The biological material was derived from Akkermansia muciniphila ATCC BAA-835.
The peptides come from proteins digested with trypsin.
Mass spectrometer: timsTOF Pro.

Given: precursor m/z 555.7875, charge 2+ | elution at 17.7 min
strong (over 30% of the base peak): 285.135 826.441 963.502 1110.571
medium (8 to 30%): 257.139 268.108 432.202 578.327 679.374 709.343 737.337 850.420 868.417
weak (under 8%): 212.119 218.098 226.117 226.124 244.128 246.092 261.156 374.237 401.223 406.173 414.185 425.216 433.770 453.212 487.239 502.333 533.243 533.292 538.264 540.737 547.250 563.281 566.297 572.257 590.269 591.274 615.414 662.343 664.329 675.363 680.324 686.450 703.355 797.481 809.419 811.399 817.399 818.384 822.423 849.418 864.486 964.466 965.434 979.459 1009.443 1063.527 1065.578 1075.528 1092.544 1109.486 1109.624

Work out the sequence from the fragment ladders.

The precursor at m/z 555.7875, charge 2+, has a neutral mass of 1109.560 Da.

y ladder from the C-terminus, baseline water + proton = 19.018:
y2 261.156: +242.138 = possibly E + L/I, or K + N
y3 374.237: +113.081 = L/I
y5 578.327: +204.090 = possibly F + G
y6 679.374: +101.047 = T
y7 826.441: +147.067 = F
y8 963.502: +137.061 = H
Taking the last y ion from MH+ leaves 147.07 = F

b ions: N-terminus first, starting mass one proton (1.007):
b2 285.135: +284.128 = possibly F + H
b3 432.202: +147.067 = F
b4 533.243: +101.041 = T
b5 590.269: +57.026 = G
b6 737.337: +147.068 = F
b7 850.420: +113.083 = L/I
b8 964.466: +114.046 = N
Difference between MH+ less water and the last b ion: 128.09 = K

Result: FHFTGFLNK, 1109.566 Da (calculated). Note that the steps do not separate L from I.

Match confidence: 0.99
Fragment ions: y2-NH3 244.128; a2 257.139; y2 261.156; b2 285.135; y3 374.237; b3-H2O 414.185; b3 432.202; FTGF internal 453.212; b4 533.243; b5-H2O 572.257; y5 578.327; b5 590.269; y6-NH3 662.343; y6 679.374; a6 709.343; b6 737.337; y7-NH3 809.419; a7 822.423; y7 826.441; b7 850.420; y8 963.502; b8 964.466; p 1110.571